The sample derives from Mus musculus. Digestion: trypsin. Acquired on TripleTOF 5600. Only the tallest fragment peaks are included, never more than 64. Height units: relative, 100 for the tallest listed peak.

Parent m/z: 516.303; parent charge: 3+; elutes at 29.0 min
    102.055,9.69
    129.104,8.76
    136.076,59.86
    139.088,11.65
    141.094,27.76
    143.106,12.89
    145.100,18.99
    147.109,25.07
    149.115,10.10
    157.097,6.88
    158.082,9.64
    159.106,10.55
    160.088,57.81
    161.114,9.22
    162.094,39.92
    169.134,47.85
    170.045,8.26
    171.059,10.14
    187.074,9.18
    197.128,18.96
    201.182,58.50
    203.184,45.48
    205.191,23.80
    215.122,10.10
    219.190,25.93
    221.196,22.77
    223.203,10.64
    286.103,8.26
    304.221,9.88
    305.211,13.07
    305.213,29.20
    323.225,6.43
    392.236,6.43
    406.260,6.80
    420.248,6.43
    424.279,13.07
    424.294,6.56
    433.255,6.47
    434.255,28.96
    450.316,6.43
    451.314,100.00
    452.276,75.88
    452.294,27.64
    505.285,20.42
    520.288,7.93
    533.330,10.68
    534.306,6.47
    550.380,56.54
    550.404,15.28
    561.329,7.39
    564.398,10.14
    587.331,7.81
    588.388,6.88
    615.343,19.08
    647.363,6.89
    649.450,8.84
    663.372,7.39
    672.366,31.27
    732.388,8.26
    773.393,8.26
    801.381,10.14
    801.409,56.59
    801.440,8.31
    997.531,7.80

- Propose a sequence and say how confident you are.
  {"[+304.2054]-FYGEPVVK[+304.2054]": "99%"}

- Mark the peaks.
  E immonium = 102.055, Y immonium = 136.076, cleaved tag = 305.211, a1 = 424.279, y1 = 451.314, b1 = 452.276, y2 = 550.380, b2 = 615.343, y3 = 649.450, b3 = 672.366, b4 = 801.409, b6 = 997.531